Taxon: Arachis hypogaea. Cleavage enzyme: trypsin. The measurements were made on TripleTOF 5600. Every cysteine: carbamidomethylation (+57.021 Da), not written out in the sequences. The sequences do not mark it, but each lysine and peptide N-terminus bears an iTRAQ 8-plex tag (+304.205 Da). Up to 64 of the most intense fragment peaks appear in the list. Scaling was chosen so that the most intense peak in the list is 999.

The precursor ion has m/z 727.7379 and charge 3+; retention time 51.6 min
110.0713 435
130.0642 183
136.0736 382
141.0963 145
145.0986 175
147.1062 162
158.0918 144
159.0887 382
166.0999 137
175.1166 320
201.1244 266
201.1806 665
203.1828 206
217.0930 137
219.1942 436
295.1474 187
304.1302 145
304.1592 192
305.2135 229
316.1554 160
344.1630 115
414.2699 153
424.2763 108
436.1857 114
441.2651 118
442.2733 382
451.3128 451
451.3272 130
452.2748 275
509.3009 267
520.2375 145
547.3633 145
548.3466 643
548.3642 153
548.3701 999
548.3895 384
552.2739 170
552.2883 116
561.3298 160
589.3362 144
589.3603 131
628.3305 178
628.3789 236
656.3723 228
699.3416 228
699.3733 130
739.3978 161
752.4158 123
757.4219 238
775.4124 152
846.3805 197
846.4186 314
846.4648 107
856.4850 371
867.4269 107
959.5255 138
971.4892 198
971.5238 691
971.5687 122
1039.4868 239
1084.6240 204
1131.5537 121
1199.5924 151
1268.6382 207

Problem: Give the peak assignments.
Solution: 451.3128 y1, 548.3701 y2, 452.2748 b1, 509.3009 b2, 656.3723 b3, 757.4219 b4, 856.4850 b5, 971.5238 b6, 739.3978 b4-H2O, 1268.6382 b9-H2O, 628.3789 a3, 305.2135 cleaved tag

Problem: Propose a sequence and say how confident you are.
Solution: FGFTVDIDSFSIPK
Certainty: confident, 99%
Alternative assignments: none found